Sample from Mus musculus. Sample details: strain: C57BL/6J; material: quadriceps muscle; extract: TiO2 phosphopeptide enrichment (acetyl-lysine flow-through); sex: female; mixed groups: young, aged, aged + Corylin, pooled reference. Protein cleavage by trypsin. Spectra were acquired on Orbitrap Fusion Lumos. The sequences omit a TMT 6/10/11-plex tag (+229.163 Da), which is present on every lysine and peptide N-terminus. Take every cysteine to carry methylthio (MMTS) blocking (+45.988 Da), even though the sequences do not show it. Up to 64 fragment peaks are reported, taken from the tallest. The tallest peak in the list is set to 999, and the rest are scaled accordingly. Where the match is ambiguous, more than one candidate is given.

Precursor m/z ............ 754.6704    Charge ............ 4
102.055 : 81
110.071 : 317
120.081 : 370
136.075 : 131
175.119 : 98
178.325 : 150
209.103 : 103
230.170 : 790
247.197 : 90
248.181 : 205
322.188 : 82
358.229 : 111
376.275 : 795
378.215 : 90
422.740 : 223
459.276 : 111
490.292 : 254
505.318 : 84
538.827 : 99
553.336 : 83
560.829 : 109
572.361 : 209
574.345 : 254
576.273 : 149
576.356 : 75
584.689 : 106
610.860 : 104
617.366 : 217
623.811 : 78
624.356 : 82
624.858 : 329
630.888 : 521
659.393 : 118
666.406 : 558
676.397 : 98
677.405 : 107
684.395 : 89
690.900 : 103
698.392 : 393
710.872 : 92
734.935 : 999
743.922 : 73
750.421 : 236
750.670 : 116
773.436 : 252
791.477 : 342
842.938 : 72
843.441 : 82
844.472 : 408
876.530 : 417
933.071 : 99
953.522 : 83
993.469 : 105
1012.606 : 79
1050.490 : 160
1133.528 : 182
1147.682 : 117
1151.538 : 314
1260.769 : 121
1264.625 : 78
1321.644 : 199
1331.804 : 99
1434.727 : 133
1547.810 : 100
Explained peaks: 376.275 = y1, 538.827 = y5++, 1147.682 = y6, 574.345 = y6++, 1260.769 = y7, 630.888 = y7++, 1331.804 = y8, 666.406 = y8++, 734.935 = y9++, 490.292 = y9+++, 791.477 = y10++, 876.530 = y12++, 584.689 = y12+++, 933.071 = y13++, 358.229 = b1, 459.276 = b2, 572.361 = b3, 659.393 = b4, 773.436 = b5, 844.472 = b6, 993.469 = b7, 1050.490 = b8, 1151.538 = b9, 1264.625 = b10, 1321.644 = b11, 1434.727 = b12, 1547.810 = b13, 842.938 = b14++, 1133.528 = b9-H2O, 750.421 = precursor-NH3++++, 209.103 = HA internal, 322.188 = IHA internal, 110.071 = immonium H, 230.170 = cleaved tag, 750.670 = precursor-NH3++++ isotope, 843.441 = b14++ isotope
Likeliest peptide: QTISNACGTIGLIHAIANNKDK [0.99]
Modifications: only the fixed ones
Molecular formula: C121[13C]12H226N33[15N]3O38S2
Theoretical neutral mass: 3014.6614 Da
Precursor error: -2.9 ppm
Cleavages seen: 18 of 21
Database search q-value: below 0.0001
Protein's organism: Mus musculus